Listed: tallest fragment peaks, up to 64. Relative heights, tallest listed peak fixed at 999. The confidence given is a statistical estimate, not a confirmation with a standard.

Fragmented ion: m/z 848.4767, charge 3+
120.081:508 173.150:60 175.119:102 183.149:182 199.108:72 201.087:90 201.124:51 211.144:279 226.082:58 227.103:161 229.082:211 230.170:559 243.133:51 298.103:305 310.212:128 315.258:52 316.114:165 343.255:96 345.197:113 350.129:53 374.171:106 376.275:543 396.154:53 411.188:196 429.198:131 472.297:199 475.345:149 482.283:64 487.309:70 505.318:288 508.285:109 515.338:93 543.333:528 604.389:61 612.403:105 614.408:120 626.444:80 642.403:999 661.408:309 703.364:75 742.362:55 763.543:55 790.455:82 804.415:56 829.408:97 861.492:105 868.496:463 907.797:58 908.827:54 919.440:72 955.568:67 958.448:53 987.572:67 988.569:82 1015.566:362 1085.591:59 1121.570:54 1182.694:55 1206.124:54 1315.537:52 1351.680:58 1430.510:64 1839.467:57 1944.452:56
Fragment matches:
  376.28 y1 +K(tmt)
  505.32 y2 +E
  604.39 y3 +V
  661.41 y4 +G
  790.46 y5 +E
  861.49 y6 +A
  343.26 b1 +(tmt)-I
  472.30 b2 +E
  543.33 b3 +A
  642.40 b4 +V
  868.50 b6 +PE
  1015.57 b7 +F
  487.31 y2-H2O
  315.26 a1
  515.34 a3
  614.41 a4
  987.57 a7
  183.15 int(PL-CO)
  199.11 int(PE-CO)
  201.09 int(EA)
  211.14 int(PL)
  227.10 int(PE)
  310.21 int(PLV)
  374.17 int(PEF)
  120.08 imm. F
  230.17 intact tag
  988.57 a7 iso1
Best match: (tmt)-IEAVPEFPLVVGDSAEGVEK(tmt) (very strong)
PTMs: a TMT 6/10/11-plex tag on the N-terminus and a TMT 6/10/11-plex tag on K20
Monoisotopic mass: 2542.3936 Da
Mass error: +5.8 ppm
Matched intensity: 67%
Bonds covered: 12 of 19
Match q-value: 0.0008
Protein: 60S ribosomal protein L4 (KIW84_063439, A0A9D4WA24)
Location: 147-166
Species: Pisum sativum
Neutral mass: 2542.408 Da
Stretches of unproven order: P5-E6, P8-S14

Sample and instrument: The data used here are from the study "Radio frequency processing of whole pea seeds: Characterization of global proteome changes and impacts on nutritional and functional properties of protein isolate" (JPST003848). The sample was prepared from Lathyrus oleraceus subsp. oleraceus. Recorded for this sample: material: seed protein isolate. Digestion was done with trypsin. Instrument and fragmentation method: Q Exactive, HCD.